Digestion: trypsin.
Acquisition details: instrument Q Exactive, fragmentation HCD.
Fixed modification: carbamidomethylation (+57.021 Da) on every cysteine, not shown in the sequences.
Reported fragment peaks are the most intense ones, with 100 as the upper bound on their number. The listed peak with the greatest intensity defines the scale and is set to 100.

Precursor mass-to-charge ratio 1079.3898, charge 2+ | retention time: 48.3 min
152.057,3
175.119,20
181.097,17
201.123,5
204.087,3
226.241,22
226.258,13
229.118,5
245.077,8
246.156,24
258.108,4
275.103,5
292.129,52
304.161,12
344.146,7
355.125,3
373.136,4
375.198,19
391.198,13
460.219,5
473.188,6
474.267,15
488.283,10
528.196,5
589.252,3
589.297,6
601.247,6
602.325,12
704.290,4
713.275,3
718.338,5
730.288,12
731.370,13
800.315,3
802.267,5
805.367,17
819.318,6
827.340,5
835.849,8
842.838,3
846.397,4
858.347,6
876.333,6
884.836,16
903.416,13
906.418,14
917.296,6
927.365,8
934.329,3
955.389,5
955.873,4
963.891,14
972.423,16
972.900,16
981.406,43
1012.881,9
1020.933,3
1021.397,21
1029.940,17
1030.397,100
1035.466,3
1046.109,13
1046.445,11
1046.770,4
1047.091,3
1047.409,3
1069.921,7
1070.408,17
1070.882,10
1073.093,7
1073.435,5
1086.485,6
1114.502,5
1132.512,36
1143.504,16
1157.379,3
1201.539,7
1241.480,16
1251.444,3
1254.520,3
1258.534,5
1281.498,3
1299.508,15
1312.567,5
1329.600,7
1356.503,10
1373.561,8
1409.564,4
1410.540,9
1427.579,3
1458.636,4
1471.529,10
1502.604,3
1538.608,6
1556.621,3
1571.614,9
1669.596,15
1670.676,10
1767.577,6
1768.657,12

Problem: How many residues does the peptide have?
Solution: The peptide has 18 residues.

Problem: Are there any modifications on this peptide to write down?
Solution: Yes. On the peptide: phosphorylation on S4 and phosphorylation on S10.

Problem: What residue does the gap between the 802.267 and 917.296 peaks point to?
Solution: The spacing comes out at 115.029. That corresponds to aspartate (D), residue mass 115.027.

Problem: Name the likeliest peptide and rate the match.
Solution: YQVS[Phospho]EDDGNS[Phospho]GDENLEAR (confidence 0.99)

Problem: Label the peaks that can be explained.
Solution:
| m/z | ion |
|---|---|
| 175.119 | y1 |
| 245.077 | int. ED |
| 246.156 | y2 |
| 275.103 | b2-NH3 |
| 292.129 | b2 |
| 375.198 | y3 |
| 391.198 | b3 |
| 460.219 | b4-H3PO4 |
| 488.283 | y4 |
| 602.325 | y5 |
| 704.290 | b6-H3PO4 |
| 731.370 | y6 |
| 802.267 | b6 |
| 819.318 | b7-H3PO4 |
| 846.397 | y7 |
| 876.333 | b8-H3PO4 |
| 884.836 | y16-H3PO4^2 |
| 903.416 | y8 |
| 917.296 | b7 |
| 1030.397 | precursor-H3PO4^2 |
| 1070.408 | y9 |
| 1070.882 | precursor-NH3^2 |
| 1086.485 | y10-H3PO4 |
| 1143.504 | y11-H3PO4 |
| 1157.379 | b10-H3PO4 |
| 1241.480 | y11 |
| 1258.534 | y12-H3PO4 |
| 1356.503 | y12 |
| 1373.561 | y13-H3PO4 |
| 1471.529 | y13 |
| 1502.604 | y14-H3PO4 |
| 1669.596 | y15-H3PO4 |
| 1767.577 | y15 |
| 1768.657 | y16-H3PO4 |

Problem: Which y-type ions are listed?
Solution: y1, y2, y3, y4, y5, y6, y7, y8, y9, y11, y12, y13 and y15.

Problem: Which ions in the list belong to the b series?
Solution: b2, b3, b6 and b7.

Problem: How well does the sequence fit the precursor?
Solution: The error is +3.6 ppm, given a calculated m/z of 1079.3859.

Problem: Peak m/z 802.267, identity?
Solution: The peak at m/z 802.267 is the ion b6, which here means the first 6 residues (YQVSED), charge 1+.